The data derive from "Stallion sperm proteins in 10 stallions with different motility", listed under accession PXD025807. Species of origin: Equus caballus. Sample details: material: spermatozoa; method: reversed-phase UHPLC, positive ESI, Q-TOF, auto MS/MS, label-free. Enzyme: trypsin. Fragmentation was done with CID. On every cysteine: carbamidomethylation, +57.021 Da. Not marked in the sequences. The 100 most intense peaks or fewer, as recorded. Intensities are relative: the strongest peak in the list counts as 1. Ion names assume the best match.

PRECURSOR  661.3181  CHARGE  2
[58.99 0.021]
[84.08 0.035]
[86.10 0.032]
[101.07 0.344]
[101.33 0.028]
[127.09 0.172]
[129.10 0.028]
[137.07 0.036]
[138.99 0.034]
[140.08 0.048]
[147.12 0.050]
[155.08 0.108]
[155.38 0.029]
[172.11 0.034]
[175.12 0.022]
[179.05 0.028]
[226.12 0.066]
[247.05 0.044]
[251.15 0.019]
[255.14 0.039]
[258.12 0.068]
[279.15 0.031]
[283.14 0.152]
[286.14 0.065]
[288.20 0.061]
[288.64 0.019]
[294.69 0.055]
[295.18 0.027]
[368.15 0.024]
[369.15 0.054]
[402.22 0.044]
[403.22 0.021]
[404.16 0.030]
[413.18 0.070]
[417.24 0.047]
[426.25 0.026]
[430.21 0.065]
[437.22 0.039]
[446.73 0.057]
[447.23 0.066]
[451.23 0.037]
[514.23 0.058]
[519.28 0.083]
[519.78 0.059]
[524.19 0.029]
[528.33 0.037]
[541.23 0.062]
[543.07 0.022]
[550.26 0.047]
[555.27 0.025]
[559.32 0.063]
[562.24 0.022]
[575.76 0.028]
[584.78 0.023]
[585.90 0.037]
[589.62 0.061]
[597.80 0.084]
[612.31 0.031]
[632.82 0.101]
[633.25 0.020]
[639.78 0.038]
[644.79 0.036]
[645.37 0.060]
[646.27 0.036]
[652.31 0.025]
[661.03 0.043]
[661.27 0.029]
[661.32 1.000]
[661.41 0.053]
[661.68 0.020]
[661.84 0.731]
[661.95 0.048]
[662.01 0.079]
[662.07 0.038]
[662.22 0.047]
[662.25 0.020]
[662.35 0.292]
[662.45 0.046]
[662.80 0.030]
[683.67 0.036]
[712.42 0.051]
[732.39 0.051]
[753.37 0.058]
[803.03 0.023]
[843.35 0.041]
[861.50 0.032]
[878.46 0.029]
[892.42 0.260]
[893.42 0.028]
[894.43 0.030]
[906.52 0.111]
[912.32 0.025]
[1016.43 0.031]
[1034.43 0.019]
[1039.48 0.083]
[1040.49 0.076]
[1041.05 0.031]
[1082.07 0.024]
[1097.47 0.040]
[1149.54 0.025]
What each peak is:
Imm-L/I: 86.10
Imm-Q: 101.07
a2: 127.09
b2-18: 137.07
b2: 155.08
y1: 175.12
a3: 255.14
b3: 283.14
y2: 288.20
b4-17: 413.18
y3: 417.24
b4: 430.21
y9-17^2+: 575.76
y10^2+: 632.82
y5: 645.37
precursor-18^2+: 652.31
precursor^2+: 661.32
y6: 732.39
y7: 892.42
y7 isotope: 893.42
y7 2nd isotope: 894.43
b9-18: 1016.43
b9: 1034.43
y8: 1039.48
y8 isotope: 1040.49
y9-18: 1149.54
First choice: GPQFCSEVELR
ID confidence: 99%
Competing matches: none
Modified residues: only the fixed ones; Elemental formula: C56H88N16O19S; Calculated mass: 1320.6132 Da; Precursor error: +6.4 ppm; Matched intensity: 43%; Bond coverage: 9 of 10; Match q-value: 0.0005; From protein: Angiotensin-converting enzyme (ACE, F6ZSR4); Protein's organism: Equus caballus; Neutral mass: 1320.622 Da; Stretches of unproven order: E7-V8